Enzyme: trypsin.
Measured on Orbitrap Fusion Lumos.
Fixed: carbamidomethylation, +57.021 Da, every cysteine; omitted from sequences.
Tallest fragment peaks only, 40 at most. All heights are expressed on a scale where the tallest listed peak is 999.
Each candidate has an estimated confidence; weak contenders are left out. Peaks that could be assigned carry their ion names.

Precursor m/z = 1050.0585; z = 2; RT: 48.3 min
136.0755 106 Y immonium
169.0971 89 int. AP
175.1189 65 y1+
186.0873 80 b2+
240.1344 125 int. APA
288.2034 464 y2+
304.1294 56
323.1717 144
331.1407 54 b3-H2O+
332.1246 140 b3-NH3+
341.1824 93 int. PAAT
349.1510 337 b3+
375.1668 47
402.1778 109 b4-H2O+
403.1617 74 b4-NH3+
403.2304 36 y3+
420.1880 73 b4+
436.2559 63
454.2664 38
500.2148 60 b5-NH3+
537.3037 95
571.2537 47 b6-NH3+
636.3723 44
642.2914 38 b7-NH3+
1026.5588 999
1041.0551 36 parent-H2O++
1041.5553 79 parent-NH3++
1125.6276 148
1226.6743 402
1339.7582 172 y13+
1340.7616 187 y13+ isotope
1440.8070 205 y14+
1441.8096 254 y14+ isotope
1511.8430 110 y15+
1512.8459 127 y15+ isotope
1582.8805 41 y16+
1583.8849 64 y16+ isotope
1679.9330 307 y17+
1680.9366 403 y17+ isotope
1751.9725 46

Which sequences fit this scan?
QGYAPAATVTVPAEAVAVDLR
Conf.: 99%

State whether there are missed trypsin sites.
No site was missed.

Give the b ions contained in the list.
b2, b3 and b4.

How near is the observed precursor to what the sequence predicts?
Expected m/z 1050.0602; deviation -1.6 ppm.

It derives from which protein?
Probable thiol protease/trypsin like proteinase PrtT (PIOMA14_I_0757, A0A0S3UI95), residues 753 to 773.